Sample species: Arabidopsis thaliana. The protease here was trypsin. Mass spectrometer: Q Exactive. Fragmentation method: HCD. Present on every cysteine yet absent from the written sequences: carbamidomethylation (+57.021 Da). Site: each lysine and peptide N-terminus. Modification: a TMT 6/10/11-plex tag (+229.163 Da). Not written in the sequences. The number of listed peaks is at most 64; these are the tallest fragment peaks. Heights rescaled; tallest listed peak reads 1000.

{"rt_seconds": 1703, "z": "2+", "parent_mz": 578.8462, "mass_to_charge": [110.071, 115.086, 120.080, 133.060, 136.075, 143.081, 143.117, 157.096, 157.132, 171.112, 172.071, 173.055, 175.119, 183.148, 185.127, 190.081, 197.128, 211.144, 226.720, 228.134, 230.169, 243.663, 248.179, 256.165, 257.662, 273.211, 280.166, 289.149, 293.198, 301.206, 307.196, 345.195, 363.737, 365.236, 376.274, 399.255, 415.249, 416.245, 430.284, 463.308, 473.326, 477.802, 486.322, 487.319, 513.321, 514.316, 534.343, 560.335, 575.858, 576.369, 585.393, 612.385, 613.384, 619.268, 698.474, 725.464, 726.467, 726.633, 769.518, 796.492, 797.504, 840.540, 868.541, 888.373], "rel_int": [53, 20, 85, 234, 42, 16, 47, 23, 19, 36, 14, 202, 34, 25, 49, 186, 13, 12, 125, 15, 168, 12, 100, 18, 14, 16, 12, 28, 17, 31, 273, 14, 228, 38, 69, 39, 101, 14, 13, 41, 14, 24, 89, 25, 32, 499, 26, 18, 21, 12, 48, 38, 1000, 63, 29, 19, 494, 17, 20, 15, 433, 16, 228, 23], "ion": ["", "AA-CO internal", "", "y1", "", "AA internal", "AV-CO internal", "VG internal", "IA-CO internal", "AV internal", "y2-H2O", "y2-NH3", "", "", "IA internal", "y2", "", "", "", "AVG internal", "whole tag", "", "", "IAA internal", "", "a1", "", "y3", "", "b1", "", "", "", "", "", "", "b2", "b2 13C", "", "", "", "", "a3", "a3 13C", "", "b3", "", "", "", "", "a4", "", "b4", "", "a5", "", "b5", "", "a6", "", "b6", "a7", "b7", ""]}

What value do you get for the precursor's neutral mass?
Neutral mass: 1155.678 Da; formula: (m/z − 1.00728) × 2.

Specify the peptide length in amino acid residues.
It has 10 residues.

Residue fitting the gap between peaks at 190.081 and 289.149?
Gap of 99.068 observed, consistent with residue mass 99.068 for valine (V).

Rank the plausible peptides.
{"ANVVIAAVGN": 0.99}

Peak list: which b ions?
b1, b2, b3, b4, b5, b6 and b7.